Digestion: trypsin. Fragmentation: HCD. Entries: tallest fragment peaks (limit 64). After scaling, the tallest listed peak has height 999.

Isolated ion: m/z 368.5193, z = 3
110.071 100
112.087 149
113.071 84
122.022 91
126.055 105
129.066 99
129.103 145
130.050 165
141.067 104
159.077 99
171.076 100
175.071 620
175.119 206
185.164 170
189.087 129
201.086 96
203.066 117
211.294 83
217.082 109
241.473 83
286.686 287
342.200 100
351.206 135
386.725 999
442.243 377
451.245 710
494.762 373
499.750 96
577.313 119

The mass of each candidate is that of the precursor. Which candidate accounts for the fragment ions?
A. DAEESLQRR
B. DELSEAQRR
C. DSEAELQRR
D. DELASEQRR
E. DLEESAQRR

It's C: DSEAELQRR. Matched fragment ions of the b and y series: 3 for A, 2 for B, 7 for C, 2 for D and 2 for E.

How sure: very strong
Matched peaks: 386.725 [y6^2+], 451.245 [y7^2+], 175.071 [a2], 494.762 [y8^2+], 286.686 [y4^2+], 175.119 [y1], 112.087 [immonium R-17], 351.206 [y5^2+], 189.087 [internal-SE-28], 203.066 [b2], 217.082 [internal-SE], 342.200 [y5-18^2+], 201.086 [internal-EA]